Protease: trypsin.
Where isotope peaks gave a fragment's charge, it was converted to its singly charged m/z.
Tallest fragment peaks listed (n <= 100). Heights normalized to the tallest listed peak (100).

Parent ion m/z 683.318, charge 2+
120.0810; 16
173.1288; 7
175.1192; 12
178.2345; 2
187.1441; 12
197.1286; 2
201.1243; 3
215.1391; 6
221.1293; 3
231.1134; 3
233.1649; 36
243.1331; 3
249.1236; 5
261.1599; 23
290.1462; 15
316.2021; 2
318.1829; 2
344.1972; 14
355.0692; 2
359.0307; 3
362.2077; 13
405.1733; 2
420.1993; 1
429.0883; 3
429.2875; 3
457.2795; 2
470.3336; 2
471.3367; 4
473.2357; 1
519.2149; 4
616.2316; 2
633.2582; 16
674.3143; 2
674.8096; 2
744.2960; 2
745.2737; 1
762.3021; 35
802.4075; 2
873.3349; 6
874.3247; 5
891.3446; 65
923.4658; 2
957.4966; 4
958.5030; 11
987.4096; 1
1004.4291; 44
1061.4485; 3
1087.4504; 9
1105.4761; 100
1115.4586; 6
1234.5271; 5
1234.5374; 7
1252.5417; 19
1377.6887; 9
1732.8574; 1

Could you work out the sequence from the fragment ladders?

The precursor, m/z 683.318 with charge state 2+, has neutral mass 1364.621 Da.

y ions in order from the C-terminus, measured from water plus a proton (19.018):
y1 175.1192: +156.1014 = R
y2 290.1462: +115.0270 = D
y3 405.1733: +115.0271 = D
y4 519.2149: +114.0416 = N
y5 633.2582: +114.0433 = N
y6 762.3021: +129.0439 = E
y7 891.3446: +129.0425 = E
y8 1004.4291: +113.0845 = L/I
y9 1105.4761: +101.0470 = T
y10 1252.5417: +147.0656 = F
The gap from the last y ion to the whole peptide (MH+) is 113.09, which corresponds to L/I

b series, read from the N-terminus, beginning at a proton (1.007):
b2 261.1599: +260.1526 = a gap (could be F + L/I, in either order)
b3 362.2077: +101.0478 = T

Calculated mass 1364.621 Da; matched peptide IFTLEENNDDR. The steps do not tell L from I, so the letters chosen there are not shown by the ladders.

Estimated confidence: 99%
Annotation:
y1: 175.1192
y2: 290.1462
y3: 405.1733
y4: 519.2149
y5: 633.2582
y6: 762.3021
y7: 891.3446
y8: 1004.4291
y9: 1105.4761
y10: 1252.5417
b2: 261.1599
b3: 362.2077
y5-NH3: 616.2316
y6-H2O: 744.2960
y6-NH3: 745.2737
y7-H2O: 873.3349
y7-NH3: 874.3247
y8-NH3: 987.4096
y10-H2O: 1234.5374
b3-H2O: 344.1972
b4-H2O: 457.2795
a2: 233.1649
prec-H2O^2+: 674.3143
prec-NH3^2+: 674.8096
internal TL-CO: 187.1441
internal TL-H2O: 197.1286
internal TL: 215.1391
internal FT-CO: 221.1293
internal FT-H2O: 231.1134
internal LE: 243.1331
internal FT: 249.1236
immonium F: 120.0810